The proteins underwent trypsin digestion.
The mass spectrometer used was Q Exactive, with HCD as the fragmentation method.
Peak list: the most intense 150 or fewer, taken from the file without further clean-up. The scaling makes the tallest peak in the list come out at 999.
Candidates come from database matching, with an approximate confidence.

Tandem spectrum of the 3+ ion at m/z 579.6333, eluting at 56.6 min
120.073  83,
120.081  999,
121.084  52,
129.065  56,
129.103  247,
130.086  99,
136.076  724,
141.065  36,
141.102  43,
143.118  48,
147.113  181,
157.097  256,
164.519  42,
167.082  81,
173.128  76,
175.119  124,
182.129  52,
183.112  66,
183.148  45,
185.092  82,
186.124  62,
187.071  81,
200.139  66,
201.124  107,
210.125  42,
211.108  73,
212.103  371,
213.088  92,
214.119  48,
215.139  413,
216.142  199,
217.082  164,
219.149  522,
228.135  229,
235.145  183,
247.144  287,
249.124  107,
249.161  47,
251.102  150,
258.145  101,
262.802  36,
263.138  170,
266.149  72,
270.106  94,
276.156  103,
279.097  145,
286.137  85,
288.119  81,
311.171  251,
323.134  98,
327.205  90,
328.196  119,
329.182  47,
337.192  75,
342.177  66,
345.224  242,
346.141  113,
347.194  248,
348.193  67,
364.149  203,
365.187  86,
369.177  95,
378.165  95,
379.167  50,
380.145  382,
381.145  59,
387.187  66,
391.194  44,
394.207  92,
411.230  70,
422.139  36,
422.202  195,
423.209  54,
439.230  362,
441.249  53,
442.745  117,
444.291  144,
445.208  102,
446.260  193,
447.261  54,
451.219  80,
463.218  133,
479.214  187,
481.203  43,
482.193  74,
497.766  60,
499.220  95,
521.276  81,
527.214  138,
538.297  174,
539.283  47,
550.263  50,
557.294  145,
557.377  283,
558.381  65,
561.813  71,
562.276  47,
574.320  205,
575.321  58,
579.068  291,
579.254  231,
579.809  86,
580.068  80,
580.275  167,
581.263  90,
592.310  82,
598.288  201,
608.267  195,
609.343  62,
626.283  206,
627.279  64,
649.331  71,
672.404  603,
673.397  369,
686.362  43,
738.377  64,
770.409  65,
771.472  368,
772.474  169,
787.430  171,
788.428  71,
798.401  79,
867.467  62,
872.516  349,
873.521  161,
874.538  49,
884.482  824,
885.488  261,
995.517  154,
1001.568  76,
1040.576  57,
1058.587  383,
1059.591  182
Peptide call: VFTDYVQPNVQVAEK
ID confidence: 99%
Could also be: none
Theoretical neutral mass: 1735.8781 Da; Error: -0.0 ppm; Share of listed intensity explained: 45%; Backbone bonds with an ion: 10 of 14; Residues whose order the peaks leave open: V1-F2, T3-D4, V6-Q7, N9-V10
Assigned peaks: immonium F 120.081; immonium F iso1 121.084; y1-18 129.103; y1-17 130.086; immonium Y 136.076; y1 147.113; a2 219.149; b2 247.144; y2-18 258.145; y2 276.156; internal-PNV 311.171; internal-VQV 327.205; y3-18 329.182; internal-NVQ 342.177; internal-FTD-18 346.141; y3 347.194; internal-FTD 364.149; internal-DYV 378.165; internal-DYV iso1 379.167; internal-TDY 380.145; internal-TDY iso1 381.145; internal-VQPN 439.230; y8(2+) 442.745; b4-18 445.208; y4 446.260; y4 iso1 447.261; b4 463.218; internal-TDYV 479.214; y9-18(2+) 497.766; internal-FTDY 527.214; internal-PNVQV 538.297; y5-17 557.294; y5 574.320; y5 iso1 575.321; a5 598.288; b5-18 608.267; b5 626.283; y7-17 770.409; y7 787.430; y7 iso1 788.428; y8 884.482; y8 iso1 885.488; y9-17 995.517